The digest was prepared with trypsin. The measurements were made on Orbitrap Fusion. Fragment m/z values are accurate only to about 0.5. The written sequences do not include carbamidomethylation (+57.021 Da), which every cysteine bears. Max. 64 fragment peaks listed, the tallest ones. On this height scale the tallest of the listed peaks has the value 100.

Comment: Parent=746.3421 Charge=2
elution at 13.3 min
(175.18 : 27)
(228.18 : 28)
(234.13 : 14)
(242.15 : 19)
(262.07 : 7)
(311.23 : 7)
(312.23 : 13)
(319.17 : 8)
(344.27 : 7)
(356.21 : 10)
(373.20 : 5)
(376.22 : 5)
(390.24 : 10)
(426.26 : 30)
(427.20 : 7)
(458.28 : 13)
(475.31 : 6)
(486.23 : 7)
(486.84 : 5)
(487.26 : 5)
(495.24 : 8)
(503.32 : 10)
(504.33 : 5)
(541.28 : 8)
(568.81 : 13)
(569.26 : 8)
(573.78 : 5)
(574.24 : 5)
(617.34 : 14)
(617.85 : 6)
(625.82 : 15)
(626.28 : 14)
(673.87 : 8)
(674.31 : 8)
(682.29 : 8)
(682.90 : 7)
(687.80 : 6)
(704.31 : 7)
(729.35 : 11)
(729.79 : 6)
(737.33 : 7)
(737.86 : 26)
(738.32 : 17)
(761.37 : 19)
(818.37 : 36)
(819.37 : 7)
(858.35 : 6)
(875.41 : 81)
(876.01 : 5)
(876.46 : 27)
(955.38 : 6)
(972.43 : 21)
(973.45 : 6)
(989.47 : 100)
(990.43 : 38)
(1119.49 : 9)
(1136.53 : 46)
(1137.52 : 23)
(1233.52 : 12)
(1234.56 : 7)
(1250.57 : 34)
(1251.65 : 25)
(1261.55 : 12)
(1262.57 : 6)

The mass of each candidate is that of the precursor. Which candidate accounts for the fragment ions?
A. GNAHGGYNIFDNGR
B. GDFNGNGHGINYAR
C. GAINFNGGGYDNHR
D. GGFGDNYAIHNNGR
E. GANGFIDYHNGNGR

Result: C, GAINFNGGGYDNHR. Ion types: b and y; matched: 2 for A, 1 for B, 20 for C, 4 for D and 3 for E.

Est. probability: 99%
Assigned peaks: 989.47 -> y_9 | 875.41 -> y_8 | 1136.53 -> y_10 | 990.43 -> y_9 isotope | 818.37 -> y_7 | 1250.57 -> y_11 | 426.26 -> y_3 | 175.18 -> y_1 | 1251.65 -> y_11 isotope | 1137.52 -> y_10 isotope | 972.43 -> y_9-NH3 | 761.37 -> y_6 | 242.15 -> b_3 | 738.32 -> precursor-NH3^2 | 625.82 -> y_11^2 | 617.34 -> b_6 | 568.81 -> y_10^2 | 312.23 -> y_2 | 1233.52 -> y_11-NH3 | 356.21 -> b_4 | 503.32 -> b_5 | 1119.49 -> y_10-NH3 | 495.24 -> y_9^2 | 682.29 -> y_12^2 | 674.31 -> b_7 | 541.28 -> y_4 | 704.31 -> y_5 | 819.37 -> y_7 isotope | 737.33 -> precursor-H2O^2 | 427.20 -> y_3 isotope | 1234.56 -> y_11-NH3 isotope | 486.23 -> b_5-NH3 | 475.31 -> a_5 | 973.45 -> y_9-NH3 isotope | 858.35 -> y_8-NH3